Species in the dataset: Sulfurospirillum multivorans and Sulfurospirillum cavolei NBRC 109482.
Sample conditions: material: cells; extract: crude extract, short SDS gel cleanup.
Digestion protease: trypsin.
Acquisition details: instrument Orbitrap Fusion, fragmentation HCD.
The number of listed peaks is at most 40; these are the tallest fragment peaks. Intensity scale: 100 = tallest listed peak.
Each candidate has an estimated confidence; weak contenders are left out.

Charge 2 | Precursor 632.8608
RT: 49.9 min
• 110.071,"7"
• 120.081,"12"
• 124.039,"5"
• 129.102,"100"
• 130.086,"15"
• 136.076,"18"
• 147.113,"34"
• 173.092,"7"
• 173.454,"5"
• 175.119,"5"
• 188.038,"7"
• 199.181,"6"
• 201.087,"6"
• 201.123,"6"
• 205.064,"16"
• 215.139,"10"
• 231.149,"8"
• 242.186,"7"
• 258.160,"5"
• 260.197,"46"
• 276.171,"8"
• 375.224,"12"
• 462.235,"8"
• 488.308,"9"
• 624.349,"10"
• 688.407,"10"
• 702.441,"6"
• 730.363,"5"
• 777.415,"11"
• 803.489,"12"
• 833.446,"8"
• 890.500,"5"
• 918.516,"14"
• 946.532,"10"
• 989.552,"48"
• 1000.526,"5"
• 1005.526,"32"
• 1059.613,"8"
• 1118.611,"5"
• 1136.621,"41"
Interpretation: KFADTTLLDLK
Match probability: 0.99
Could also be: nothing close
PTMs: none | Elemental formula: C58H97N13O18 | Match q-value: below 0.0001 | Order not fixed by the main ion series: T6-L7
Marked peaks:
- 147.113: y_1 +K
- 260.197: y_2 +L
- 375.224: y_3 +D
- 488.308: y_4 +L
- 702.441: y_6 +TL
- 803.489: y_7 +T
- 918.516: y_8 +D
- 989.552: y_9 +A
- 1136.621: y_10 +F
- 276.171: b_2 +KF
- 462.235: b_4 +AD
- 777.415: b_7 +TTL
- 890.500: b_8 +L
- 1005.526: b_9 +D
- 1118.611: b_10 +L
- 129.102: y_1-H2O
- 130.086: y_1-NH3
- 242.186: y_2-H2O
- 258.160: b_2-H2O
- 624.349: p-NH3++
- 215.139: TL internal
- 120.081: imm. F